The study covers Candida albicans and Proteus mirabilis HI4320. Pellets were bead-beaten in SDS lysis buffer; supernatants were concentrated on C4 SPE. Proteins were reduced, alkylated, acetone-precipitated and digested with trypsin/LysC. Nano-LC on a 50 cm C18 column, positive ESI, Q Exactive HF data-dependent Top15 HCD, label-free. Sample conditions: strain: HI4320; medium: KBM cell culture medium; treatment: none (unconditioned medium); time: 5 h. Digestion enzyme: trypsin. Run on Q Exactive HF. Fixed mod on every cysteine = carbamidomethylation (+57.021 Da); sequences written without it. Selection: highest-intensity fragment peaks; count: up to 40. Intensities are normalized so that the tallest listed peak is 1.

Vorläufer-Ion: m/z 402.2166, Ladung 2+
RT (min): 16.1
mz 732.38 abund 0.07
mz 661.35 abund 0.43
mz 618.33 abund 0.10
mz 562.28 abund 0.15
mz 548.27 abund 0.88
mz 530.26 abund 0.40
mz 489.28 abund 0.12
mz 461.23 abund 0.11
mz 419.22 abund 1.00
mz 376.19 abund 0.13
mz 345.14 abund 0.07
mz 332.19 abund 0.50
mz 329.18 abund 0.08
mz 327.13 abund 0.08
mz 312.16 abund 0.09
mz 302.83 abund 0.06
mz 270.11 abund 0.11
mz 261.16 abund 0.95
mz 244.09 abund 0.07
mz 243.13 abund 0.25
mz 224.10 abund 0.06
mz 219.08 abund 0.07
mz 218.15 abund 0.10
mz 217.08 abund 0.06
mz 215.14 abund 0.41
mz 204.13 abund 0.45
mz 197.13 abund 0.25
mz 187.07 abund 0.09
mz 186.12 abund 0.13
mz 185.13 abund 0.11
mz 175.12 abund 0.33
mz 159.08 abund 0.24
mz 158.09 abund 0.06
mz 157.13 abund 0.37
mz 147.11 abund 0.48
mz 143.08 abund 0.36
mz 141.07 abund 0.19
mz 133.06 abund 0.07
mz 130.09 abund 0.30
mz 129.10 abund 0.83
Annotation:
- 129.10: y(1)-H2O
- 130.09: y(1)-NH3
- 141.07: SA-H2O internal
- 143.08: b(2)
- 147.11: y(1)
- 157.13: AI-CO internal
- 159.08: SA internal
- 185.13: AI internal
- 186.12: y(2)-H2O
- 204.13: y(2)
- 215.14: IE-CO internal
- 217.08: ES internal
- 243.13: IE internal
- 261.16: y(3)
- 332.19: y(4)
- 345.14: ESAG internal
- 419.22: y(5)
- 530.26: y(6)-H2O
- 548.27: y(6)
- 661.35: y(7)
- 732.38: y(8)
Putative peptide: AAIESAGGK
How sure: very high
Mods: none | Elemental formula: C33H58N10O13 | Theoretical neutral mass: 802.4185 Da | Mass error: +0.2 ppm | Share of listed intensity explained: 80% | Cleavages seen: 8 of 8 | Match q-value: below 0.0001 | Source protein: Large ribosomal subunit protein uL15 (rplO, B4F1K3) | Protein positions: 133-141 | Precursor neutral mass: 802.419 Da | Order not shown by the fragments: none